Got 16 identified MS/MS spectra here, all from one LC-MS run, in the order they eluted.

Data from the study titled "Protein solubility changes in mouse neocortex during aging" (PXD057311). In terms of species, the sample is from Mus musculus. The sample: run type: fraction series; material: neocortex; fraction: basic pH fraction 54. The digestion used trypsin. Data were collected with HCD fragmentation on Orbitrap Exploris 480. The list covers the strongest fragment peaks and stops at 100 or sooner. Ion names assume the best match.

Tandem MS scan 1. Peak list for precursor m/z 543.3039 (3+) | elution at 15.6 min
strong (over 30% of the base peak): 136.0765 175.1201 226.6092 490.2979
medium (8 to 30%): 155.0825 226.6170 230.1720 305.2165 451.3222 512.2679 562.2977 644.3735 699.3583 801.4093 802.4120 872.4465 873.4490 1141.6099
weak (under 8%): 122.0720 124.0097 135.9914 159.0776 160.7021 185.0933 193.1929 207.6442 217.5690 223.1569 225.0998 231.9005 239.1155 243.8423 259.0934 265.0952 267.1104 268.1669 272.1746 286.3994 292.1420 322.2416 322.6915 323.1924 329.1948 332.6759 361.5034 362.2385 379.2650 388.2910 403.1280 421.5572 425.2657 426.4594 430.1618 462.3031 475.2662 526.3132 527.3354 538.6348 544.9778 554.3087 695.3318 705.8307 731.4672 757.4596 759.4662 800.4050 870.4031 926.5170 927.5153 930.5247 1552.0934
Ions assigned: [(175.12, "y1+"), (268.17, "PGL internal"), (305.22, "cleaved tag"), (362.24, "b1+"), (462.30, "a2+"), (475.27, "y4+"), (490.30, "b2+"), (562.30, "y5+"), (644.37, "b4+"), (699.36, "y6+"), (757.46, "b5+"), (800.41, "y7+")]
Best hit: [+304.2071]-GQPGLATHSSVNR
Match probability: 99%

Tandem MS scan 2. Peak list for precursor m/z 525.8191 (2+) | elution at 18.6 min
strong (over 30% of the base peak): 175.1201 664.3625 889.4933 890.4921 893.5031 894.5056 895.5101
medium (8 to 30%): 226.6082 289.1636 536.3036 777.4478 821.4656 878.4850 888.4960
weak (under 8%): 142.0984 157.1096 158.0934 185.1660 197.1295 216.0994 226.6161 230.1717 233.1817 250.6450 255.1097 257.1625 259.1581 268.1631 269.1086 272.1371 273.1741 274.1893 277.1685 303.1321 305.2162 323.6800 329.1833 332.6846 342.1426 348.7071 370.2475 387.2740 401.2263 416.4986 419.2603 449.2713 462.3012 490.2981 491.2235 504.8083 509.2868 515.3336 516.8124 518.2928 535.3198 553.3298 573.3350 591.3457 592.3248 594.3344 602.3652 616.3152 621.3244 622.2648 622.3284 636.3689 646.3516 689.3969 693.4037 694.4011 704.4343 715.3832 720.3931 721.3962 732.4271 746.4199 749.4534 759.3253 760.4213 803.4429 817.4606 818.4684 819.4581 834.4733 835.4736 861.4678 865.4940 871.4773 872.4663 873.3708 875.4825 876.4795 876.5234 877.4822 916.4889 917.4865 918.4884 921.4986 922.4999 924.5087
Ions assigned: [(157.11, "y1-H2O+"), (158.09, "y1-NH3+"), (175.12, "y1+"), (257.16, "y2-NH3+"), (274.19, "y2+"), (303.13, "SSQ internal"), (305.22, "cleaved tag"), (329.18, "SQL internal"), (370.25, "y3-NH3+"), (387.27, "y3+"), (449.27, "b2+"), (515.33, "y4+"), (516.81, "parent-H2O++"), (518.29, "b3-H2O+"), (536.30, "b3+"), (602.37, "y5+"), (636.37, "a4+"), (646.35, "b4-H2O+"), (664.36, "b4+"), (689.40, "y6+"), (749.45, "a5+"), (760.42, "b5-NH3+"), (777.45, "b5+"), (876.52, "b6+")]
Best hit: [+304.2071]-GSSQLVR
Match probability: 99%

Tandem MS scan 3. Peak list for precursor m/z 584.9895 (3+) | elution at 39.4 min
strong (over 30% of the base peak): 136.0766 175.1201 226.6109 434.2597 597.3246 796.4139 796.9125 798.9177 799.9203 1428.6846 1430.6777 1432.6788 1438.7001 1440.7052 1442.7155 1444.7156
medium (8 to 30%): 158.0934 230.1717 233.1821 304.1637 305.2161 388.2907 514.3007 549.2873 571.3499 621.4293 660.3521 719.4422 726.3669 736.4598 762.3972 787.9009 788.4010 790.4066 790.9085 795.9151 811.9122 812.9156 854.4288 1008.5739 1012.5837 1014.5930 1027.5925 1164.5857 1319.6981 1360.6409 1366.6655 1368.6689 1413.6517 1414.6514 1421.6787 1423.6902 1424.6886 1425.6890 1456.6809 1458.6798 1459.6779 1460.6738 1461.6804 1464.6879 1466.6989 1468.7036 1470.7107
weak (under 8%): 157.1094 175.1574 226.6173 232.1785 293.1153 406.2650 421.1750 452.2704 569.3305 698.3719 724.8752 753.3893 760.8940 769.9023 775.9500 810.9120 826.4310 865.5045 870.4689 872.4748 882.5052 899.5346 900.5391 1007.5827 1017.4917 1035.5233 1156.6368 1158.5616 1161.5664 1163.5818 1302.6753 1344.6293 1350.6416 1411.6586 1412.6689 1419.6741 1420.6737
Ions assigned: [(136.08, "imm(Y)"), (157.11, "y1-H2O+"), (158.09, "y1-NH3+"), (175.12, "y1+"), (304.16, "y2+"), (305.22, "cleaved tag"), (406.27, "a1+"), (434.26, "b1+"), (514.30, "y5++"), (569.33, "a2+"), (597.32, "b2+"), (660.35, "y7++"), (698.37, "a3+"), (719.44, "y3-NH3+"), (726.37, "b3+"), (826.43, "a4+"), (854.43, "b4+"), (882.51, "y4-NH3+"), (899.53, "y4+"), (1017.49, "b5+"), (1027.59, "y5+"), (1156.64, "y6+"), (1302.68, "y7-NH3+"), (1319.70, "y7+")]
Best hit: [+304.2071]-EYEQYK[+304.2071]ER
Match probability: 99%

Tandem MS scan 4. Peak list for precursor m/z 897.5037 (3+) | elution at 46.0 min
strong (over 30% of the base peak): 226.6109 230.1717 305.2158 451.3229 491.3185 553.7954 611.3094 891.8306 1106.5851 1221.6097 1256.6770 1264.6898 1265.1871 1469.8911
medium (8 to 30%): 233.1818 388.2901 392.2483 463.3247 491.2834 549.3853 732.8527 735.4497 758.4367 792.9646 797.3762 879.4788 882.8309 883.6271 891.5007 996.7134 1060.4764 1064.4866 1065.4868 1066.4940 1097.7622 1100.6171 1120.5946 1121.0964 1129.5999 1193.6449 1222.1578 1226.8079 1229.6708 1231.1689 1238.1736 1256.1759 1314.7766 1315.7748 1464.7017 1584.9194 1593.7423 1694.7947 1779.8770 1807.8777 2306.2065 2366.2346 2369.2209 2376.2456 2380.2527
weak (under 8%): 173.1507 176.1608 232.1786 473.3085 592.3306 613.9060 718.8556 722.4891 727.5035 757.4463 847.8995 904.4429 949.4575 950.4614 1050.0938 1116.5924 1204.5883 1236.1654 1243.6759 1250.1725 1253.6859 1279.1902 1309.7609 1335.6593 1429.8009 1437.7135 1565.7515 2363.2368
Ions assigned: [(305.22, "cleaved tag"), (451.32, "y1+"), (491.28, "b2+"), (549.39, "y4++"), (553.80, "b8++"), (592.33, "b3+"), (611.31, "b9++"), (613.91, "y5++"), (732.85, "b11++"), (735.45, "y7++"), (792.96, "y8++"), (797.38, "b12++"), (847.90, "b13++"), (883.63, "y2+"), (891.50, "parent-H2O+++"), (891.83, "parent-NH3+++"), (904.44, "b14++"), (996.71, "y3+"), (1050.09, "y13++"), (1097.76, "y4+"), (1100.62, "y14++"), (1106.59, "b8+"), (1120.59, "b15++"), (1121.10, "b15++ 13C"), (1204.59, "b9-NH3+"), (1221.61, "b9+"), (1226.81, "y5+"), (1335.66, "b10+"), (1464.70, "b11+"), (1469.89, "y7+"), (1565.75, "a12+"), (1584.92, "y8+"), (1593.74, "b12+"), (1694.79, "b13+"), (1779.88, "a14+"), (1807.88, "b14+")]
Best hit: [+304.2071]-GETSGRVDDNEETIK[+304.2071]K[+304.2071]
Match probability: 99%

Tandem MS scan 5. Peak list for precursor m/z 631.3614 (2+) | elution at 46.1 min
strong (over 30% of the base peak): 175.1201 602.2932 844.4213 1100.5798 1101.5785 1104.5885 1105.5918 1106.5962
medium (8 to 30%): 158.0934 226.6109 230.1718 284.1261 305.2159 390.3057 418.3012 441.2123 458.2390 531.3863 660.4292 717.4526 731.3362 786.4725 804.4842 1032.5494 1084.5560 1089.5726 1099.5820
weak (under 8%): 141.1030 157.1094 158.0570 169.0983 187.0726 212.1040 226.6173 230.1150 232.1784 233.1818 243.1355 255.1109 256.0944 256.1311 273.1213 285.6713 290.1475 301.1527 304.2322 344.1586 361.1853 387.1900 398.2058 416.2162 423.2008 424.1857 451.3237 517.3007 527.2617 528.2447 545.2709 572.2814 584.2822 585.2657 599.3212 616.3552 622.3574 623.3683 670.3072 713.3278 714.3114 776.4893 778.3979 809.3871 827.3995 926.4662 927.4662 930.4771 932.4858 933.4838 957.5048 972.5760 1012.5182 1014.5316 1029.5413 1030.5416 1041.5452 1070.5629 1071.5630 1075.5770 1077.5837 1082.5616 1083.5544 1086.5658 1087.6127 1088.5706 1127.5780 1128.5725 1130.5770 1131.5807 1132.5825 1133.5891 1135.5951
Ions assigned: [(157.11, "y1-H2O+"), (158.09, "y1-NH3+"), (175.12, "y1+"), (256.13, "SPA internal"), (273.12, "y2-NH3+"), (284.13, "PAD internal"), (290.15, "y2+"), (305.22, "cleaved tag"), (344.16, "y3-NH3+"), (361.19, "y3+"), (387.19, "IEGS internal"), (390.31, "a1+"), (418.30, "b1+"), (441.21, "y4-NH3+"), (458.24, "y4+"), (527.26, "y5-H2O+"), (528.24, "y5-NH3+"), (531.39, "b2+"), (545.27, "y5+"), (584.28, "y6-H2O+"), (585.27, "y6-NH3+"), (602.29, "y6+"), (622.36, "parent-H2O++"), (660.43, "b3+"), (713.33, "y7-H2O+"), (714.31, "y7-NH3+"), (717.45, "b4+"), (731.34, "y7+"), (776.49, "a5+"), (786.47, "b5-H2O+"), (804.48, "b5+"), (827.40, "y8-NH3+"), (844.42, "y8+"), (972.58, "b7+"), (1087.61, "b8+")]
Best hit: [+304.2071]-IIEGSPADR
Match probability: 99%

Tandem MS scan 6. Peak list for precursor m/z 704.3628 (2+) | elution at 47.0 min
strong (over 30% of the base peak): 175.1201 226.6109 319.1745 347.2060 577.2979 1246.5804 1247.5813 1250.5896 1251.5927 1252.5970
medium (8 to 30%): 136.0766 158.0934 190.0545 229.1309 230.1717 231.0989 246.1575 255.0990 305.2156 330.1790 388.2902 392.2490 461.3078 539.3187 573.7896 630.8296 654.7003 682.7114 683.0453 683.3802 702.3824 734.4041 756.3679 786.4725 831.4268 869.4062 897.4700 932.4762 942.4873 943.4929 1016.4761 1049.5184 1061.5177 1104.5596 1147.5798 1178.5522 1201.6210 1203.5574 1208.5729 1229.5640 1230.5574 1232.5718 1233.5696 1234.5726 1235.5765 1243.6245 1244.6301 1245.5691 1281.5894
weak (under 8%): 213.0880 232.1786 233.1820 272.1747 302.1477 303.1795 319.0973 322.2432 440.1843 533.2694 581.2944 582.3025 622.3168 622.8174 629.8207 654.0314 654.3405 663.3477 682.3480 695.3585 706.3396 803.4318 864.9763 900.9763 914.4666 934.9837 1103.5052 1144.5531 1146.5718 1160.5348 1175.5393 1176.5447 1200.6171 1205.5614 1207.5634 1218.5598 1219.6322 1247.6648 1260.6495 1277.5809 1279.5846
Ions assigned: [(136.08, "imm(Y)"), (158.09, "y1-NH3+"), (175.12, "y1+"), (229.13, "y2-NH3+"), (246.16, "y2+"), (305.22, "cleaved tag"), (330.18, "y3-NH3+"), (347.21, "y3+"), (392.25, "b1+"), (440.18, "FYE internal"), (539.32, "b2+"), (577.30, "y5+"), (695.36, "parent-H2O++"), (702.38, "b3+"), (706.34, "y6+"), (803.43, "a4+"), (831.43, "b4+"), (869.41, "y7+"), (914.47, "b5-H2O+"), (932.48, "b5+"), (1016.48, "y8+"), (1061.52, "b6+"), (1144.55, "b7-H2O+")]
Best hit: [+304.2071]-SFYETETAR
Match probability: 99%

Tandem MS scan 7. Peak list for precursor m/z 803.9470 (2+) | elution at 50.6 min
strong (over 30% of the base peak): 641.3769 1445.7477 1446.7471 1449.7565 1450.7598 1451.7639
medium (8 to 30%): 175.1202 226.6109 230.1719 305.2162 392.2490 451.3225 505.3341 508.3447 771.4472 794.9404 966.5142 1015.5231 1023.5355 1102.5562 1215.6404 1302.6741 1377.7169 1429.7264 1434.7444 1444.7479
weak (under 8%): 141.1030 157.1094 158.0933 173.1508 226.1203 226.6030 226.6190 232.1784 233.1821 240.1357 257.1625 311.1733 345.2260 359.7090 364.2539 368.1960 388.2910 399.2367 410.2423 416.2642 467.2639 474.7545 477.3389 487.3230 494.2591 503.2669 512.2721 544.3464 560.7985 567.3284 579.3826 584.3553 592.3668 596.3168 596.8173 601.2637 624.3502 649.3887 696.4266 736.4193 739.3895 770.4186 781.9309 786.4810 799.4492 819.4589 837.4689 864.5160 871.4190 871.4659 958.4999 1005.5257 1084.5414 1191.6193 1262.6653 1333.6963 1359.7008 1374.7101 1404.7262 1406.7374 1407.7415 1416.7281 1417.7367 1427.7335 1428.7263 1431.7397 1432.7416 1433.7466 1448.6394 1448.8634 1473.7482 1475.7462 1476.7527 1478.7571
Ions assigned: [(157.11, "y1-H2O+"), (158.09, "y1-NH3+"), (175.12, "y1+"), (226.12, "GPA internal"), (240.14, "PAA internal"), (257.16, "y2-NH3+"), (305.22, "cleaved tag"), (311.17, "PAAA internal"), (345.23, "y3+"), (364.25, "a1+"), (392.25, "b1+"), (399.24, "y4-NH3+"), (410.24, "PAAAV internal"), (416.26, "y4+"), (477.34, "a2+"), (487.32, "b2-H2O+"), (505.33, "b2+"), (567.33, "y6-NH3+"), (584.36, "y6+"), (592.37, "b3+"), (624.35, "y7-NH3+"), (641.38, "y7+"), (649.39, "b4+"), (736.42, "b5+"), (770.42, "y8+"), (794.94, "parent-H2O++"), (819.46, "b6-H2O+"), (837.47, "b6+"), (871.47, "y9+"), (958.50, "y10+"), (966.51, "b7+"), (1005.53, "b8-H2O+"), (1015.52, "y11+"), (1023.54, "b8+"), (1084.54, "y12-H2O+"), (1102.56, "y12+"), (1191.62, "b10+"), (1215.64, "y13+"), (1262.67, "b11+"), (1333.70, "b12+")]
Best hit: [+304.2071]-SLSGSTEGPAAAVR
Match probability: 99%

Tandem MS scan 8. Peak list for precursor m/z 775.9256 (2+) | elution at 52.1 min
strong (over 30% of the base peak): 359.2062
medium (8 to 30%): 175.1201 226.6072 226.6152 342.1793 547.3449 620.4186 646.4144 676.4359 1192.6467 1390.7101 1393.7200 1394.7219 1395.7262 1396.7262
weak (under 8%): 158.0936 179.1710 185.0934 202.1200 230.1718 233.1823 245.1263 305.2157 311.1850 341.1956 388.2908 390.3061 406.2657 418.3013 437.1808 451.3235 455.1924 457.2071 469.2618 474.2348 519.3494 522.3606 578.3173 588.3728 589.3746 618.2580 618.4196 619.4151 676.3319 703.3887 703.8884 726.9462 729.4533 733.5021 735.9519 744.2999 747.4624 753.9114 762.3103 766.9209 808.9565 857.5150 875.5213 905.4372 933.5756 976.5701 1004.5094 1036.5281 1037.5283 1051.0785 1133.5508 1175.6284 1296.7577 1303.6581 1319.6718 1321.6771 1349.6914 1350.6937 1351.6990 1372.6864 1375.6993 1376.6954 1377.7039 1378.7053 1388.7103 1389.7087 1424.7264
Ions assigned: [(158.09, "y1-NH3+"), (175.12, "y1+"), (185.09, "PS internal"), (245.13, "y2-NH3+"), (305.22, "cleaved tag"), (341.20, "y3-H2O+"), (342.18, "y3-NH3+"), (359.21, "y3+"), (390.31, "a1+"), (418.30, "b1+"), (457.21, "y4-NH3+"), (474.23, "y4+"), (519.35, "a2+"), (547.34, "b2+"), (618.42, "a3+"), (646.41, "b3+"), (676.33, "y6+"), (729.45, "b4-H2O+"), (747.46, "b4+"), (766.92, "parent-H2O++"), (857.52, "b5-H2O+"), (875.52, "b5+"), (905.44, "y8+"), (976.57, "b6+"), (1004.51, "y9+"), (1133.55, "y10+"), (1175.63, "b8-NH3+"), (1192.65, "b8+")]
Best hit: [+304.2071]-LEVTQTTDPSR
Match probability: 99%

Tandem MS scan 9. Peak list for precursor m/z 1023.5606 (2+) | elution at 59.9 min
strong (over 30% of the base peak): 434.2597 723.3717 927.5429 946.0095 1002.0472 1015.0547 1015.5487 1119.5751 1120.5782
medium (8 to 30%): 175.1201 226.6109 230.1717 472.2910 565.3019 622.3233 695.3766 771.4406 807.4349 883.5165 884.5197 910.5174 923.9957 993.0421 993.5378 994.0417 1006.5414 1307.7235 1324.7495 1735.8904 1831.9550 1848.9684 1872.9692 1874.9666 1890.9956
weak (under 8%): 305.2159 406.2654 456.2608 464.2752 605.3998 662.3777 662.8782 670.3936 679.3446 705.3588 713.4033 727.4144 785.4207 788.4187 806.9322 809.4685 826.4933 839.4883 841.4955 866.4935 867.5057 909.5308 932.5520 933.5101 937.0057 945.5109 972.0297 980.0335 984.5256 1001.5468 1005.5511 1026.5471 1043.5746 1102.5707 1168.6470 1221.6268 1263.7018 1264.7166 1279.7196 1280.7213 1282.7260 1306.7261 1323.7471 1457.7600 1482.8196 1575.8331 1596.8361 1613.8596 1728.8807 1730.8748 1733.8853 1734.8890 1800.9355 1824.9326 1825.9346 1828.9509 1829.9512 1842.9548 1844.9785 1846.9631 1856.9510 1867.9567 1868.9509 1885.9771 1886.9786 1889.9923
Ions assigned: [(175.12, "y1+"), (305.22, "cleaved tag"), (406.27, "a1+"), (434.26, "b1+"), (456.26, "TPTR internal"), (464.28, "y8++"), (472.29, "y4+"), (565.30, "b2+"), (622.32, "b3+"), (662.38, "y12++"), (662.88, "y12++ 13C"), (695.38, "a4+"), (705.36, "b4-H2O+"), (723.37, "b4+"), (806.93, "y15++"), (809.47, "y7-NH3+"), (826.49, "y7+"), (909.53, "y8-H2O+"), (910.52, "y8-NH3+"), (927.54, "y8+"), (933.51, "b6+"), (1015.05, "parent-NH3++"), (1015.55, "parent-NH3++ 13C"), (1119.58, "b8+"), (1120.58, "b8+ 13C"), (1306.73, "y12-NH3+"), (1323.75, "y12+")]
Best hit: [+304.2071]-EMGTPLADTPTRPVTR
Match probability: 99%

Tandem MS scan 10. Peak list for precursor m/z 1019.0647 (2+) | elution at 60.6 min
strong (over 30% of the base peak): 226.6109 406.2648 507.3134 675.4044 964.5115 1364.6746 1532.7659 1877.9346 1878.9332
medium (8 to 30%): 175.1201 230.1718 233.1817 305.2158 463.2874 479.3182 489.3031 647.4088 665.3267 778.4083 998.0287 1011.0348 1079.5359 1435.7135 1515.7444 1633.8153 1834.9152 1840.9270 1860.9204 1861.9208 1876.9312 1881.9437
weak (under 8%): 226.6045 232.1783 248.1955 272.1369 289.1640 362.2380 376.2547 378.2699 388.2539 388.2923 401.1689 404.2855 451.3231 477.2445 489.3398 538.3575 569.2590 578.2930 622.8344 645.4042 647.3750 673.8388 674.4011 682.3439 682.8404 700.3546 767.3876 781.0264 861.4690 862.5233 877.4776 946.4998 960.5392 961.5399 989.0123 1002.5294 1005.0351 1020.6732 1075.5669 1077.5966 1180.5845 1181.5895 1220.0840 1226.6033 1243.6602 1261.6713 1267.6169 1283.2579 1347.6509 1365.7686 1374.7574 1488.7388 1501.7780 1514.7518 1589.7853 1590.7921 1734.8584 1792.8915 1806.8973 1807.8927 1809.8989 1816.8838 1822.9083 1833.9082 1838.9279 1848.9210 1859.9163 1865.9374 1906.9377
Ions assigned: [(305.22, "cleaved tag"), (404.29, "b1+"), (451.32, "y1+"), (538.36, "y2+"), (647.38, "b3+"), (675.40, "y3+"), (861.47, "b5+"), (960.54, "b6+"), (961.54, "b6+ 13C"), (1077.60, "y7+"), (1501.78, "y11-H2O+")]
Best hit: [+304.2071]-VNEVDVSEVSHSK[+304.2071]
Match probability: 90%

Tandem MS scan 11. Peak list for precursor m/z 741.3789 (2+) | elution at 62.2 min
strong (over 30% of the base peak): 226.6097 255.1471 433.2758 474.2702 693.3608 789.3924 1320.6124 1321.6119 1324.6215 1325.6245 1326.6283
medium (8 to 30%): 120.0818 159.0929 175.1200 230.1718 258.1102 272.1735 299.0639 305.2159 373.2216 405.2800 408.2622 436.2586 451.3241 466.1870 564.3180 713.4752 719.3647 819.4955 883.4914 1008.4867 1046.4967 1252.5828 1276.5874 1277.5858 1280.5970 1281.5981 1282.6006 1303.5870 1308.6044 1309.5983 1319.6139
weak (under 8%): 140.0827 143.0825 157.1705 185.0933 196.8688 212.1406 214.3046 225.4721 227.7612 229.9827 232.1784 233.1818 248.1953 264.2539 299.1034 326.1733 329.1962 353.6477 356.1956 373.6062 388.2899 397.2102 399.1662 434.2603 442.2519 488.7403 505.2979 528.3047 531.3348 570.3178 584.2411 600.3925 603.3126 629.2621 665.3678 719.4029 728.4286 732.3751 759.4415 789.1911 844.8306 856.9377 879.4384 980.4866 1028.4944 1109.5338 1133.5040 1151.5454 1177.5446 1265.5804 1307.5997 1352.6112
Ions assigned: [(159.09, "imm(W)"), (175.12, "y1+"), (255.15, "y2-NH3+"), (272.17, "y2+"), (305.22, "cleaved tag"), (356.20, "y3-NH3+"), (373.22, "y3+"), (408.26, "a1+"), (436.26, "b1+"), (474.27, "y4+"), (564.32, "b2+"), (603.31, "y5+"), (665.37, "a3+"), (693.36, "b3+"), (732.38, "parent-H2O++"), (789.39, "y6+"), (879.44, "b4+"), (980.49, "a5+"), (1008.49, "b5+"), (1028.49, "y8-H2O+"), (1046.50, "y8+"), (1109.53, "b6+")]
Best hit: [+304.2071]-MQEWETTPR
Match probability: 99%

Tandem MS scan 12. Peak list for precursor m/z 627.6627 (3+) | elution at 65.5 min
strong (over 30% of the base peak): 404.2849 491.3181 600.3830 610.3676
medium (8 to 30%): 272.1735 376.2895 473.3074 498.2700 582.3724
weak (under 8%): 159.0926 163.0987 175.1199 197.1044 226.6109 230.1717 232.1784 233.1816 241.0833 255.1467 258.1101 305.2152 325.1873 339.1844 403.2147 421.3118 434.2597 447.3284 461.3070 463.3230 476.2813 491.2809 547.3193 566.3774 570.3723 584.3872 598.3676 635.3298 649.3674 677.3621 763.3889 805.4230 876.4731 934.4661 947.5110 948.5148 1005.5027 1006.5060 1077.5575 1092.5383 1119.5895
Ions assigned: [(159.09, "imm(W)"), (175.12, "y1+"), (255.15, "y2-NH3+"), (272.17, "y2+"), (305.22, "cleaved tag"), (434.26, "b1+"), (491.28, "b2+"), (498.27, "y4+"), (635.33, "y5+"), (649.37, "a3+"), (677.36, "b3+"), (763.39, "y6+"), (805.42, "b4+"), (876.47, "y7+"), (934.47, "b5+"), (947.51, "y8+"), (1005.50, "b6+"), (1006.51, "b6+ 13C")]
Best hit: [+304.2071]-EGWQEALQHPEPR
Match probability: 90%

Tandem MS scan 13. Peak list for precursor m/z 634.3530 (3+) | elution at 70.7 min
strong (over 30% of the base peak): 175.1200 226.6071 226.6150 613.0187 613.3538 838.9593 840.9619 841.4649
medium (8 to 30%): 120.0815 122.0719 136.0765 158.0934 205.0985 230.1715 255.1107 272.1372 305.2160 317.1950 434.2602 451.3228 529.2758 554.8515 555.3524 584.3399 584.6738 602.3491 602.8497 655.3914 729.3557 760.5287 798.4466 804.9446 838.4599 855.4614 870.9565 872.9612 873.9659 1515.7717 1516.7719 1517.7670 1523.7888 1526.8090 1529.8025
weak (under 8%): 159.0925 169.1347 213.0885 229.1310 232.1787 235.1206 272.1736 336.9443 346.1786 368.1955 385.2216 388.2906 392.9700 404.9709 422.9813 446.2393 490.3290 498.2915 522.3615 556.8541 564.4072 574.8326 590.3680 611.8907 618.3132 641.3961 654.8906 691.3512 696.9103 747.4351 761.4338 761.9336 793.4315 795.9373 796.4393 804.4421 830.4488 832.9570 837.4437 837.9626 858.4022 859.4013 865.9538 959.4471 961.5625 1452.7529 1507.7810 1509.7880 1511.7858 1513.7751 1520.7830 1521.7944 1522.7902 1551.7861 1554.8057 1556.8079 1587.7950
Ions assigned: [(158.09, "y1-NH3+"), (175.12, "y1+"), (229.13, "y2-NH3+"), (305.22, "cleaved tag"), (317.20, "y3+"), (434.26, "b1+"), (446.24, "y4+"), (490.33, "b3++"), (529.28, "y5-CH4SO+"), (554.85, "b4++"), (555.35, "b4++ 13C"), (590.37, "b5++"), (613.02, "parent-CH4SO+++"), (654.89, "b6++"), (655.39, "b6++ 13C"), (729.36, "y7-CH4SO+"), (855.46, "b10-NH3++"), (858.40, "y8-CH4SO+")]
Best hit: [+304.2071]-EK[+304.2071]LEAEM[+15.9949]EAAR
Match probability: 90%

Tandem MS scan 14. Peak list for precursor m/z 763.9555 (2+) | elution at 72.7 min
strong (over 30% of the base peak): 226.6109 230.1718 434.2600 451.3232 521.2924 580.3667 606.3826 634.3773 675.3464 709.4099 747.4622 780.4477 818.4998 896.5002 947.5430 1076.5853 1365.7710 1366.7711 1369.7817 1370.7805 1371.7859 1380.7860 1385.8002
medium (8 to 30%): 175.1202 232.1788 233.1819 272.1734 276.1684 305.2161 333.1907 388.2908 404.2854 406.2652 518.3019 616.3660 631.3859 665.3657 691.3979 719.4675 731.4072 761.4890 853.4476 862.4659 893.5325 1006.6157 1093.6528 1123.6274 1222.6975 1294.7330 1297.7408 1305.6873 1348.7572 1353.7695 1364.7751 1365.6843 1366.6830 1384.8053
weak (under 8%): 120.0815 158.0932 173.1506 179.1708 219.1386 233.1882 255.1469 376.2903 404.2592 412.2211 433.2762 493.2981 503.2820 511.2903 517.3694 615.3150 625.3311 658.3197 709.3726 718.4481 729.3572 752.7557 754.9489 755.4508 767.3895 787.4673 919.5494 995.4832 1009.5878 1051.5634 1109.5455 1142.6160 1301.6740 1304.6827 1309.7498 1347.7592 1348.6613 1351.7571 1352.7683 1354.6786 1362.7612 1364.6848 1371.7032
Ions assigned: [(305.22, "cleaved tag"), (406.27, "a1+"), (434.26, "b1+"), (451.32, "y1+"), (493.30, "a2+"), (503.28, "b2-H2O+"), (521.29, "b2+"), (580.37, "y2+"), (606.38, "a3+"), (616.37, "b3-H2O+"), (634.38, "b3+"), (691.40, "y3-H2O+"), (709.41, "y3+"), (719.47, "a4+"), (747.46, "b4+"), (754.95, "parent-H2O++"), (755.45, "parent-H2O++ 13C"), (780.45, "y4+"), (818.50, "b5+"), (893.53, "y5+"), (919.55, "a6+"), (947.54, "b6+"), (1006.62, "y6+"), (1076.59, "b7+"), (1093.65, "y7+")]
Best hit: [+304.2071]-ESLIAEEK[+304.2071]
Match probability: 99%

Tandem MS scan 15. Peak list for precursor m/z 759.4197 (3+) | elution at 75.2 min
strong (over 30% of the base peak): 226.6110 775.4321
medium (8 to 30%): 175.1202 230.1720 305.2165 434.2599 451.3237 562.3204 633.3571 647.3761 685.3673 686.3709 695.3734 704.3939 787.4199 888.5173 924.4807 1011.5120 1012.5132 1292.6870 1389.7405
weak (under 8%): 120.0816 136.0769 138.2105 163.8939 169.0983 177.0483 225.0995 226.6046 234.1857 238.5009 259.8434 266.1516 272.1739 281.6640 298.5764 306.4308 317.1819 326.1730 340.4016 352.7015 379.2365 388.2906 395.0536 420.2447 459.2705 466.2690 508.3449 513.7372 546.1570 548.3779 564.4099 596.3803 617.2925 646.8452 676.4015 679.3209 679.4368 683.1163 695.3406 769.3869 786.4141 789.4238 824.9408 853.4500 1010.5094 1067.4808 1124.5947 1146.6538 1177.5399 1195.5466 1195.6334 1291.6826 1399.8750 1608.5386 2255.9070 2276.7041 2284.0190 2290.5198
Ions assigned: [(175.12, "y1+"), (266.15, "PPA internal"), (305.22, "cleaved tag"), (326.17, "PEV internal"), (379.24, "ALPP internal"), (434.26, "b1+"), (459.27, "y4+"), (466.27, "PPALS internal"), (562.32, "b2+"), (633.36, "b3+"), (676.40, "a4+"), (685.37, "y6+"), (704.39, "b4+"), (769.39, "y7-NH3+"), (775.43, "b5+"), (786.41, "y7+"), (888.52, "b6+"), (1010.51, "y9+"), (1291.68, "y12+")]
Best hit: [+304.2071]-EQAAALPPALSHTPEVQGR
Match probability: 99%

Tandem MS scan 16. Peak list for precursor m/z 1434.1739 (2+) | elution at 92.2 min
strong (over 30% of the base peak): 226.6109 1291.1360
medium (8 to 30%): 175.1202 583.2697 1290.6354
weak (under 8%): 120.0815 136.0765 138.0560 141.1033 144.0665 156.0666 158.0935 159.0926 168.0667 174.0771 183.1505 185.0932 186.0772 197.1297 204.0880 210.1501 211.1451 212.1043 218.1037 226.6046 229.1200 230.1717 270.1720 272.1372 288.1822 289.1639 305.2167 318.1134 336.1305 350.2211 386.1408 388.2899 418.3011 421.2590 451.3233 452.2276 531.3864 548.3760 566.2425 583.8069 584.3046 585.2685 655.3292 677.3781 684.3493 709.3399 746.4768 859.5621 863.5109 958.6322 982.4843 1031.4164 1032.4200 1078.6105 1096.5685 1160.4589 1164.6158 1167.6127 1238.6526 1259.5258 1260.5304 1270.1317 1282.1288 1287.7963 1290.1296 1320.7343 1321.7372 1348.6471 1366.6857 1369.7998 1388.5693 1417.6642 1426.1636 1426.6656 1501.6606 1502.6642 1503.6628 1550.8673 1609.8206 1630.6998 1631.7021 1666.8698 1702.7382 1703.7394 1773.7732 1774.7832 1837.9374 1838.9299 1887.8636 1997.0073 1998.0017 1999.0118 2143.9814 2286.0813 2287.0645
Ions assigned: [(136.08, "imm(Y)"), (158.09, "y1-NH3+"), (175.12, "y1+"), (272.14, "y2-NH3+"), (289.16, "y2+"), (386.14, "b3+"), (452.23, "y3+"), (566.24, "y4-NH3+"), (583.27, "y4+"), (655.33, "b5+"), (709.34, "b6-NH3+"), (982.48, "b8+"), (1031.42, "y8+"), (1032.42, "y8+ 13C"), (1160.46, "y9+"), (1259.53, "y10+"), (1260.53, "y10+ 13C"), (1290.13, "y22++"), (1366.69, "b12+"), (1388.57, "y11+"), (1501.66, "y12+"), (1630.70, "y13+"), (1631.70, "y13+ 13C")]
Best hit: [+42.0106]-MDPLRAQQLAAELEVEMMADMYNR
Match probability: 99%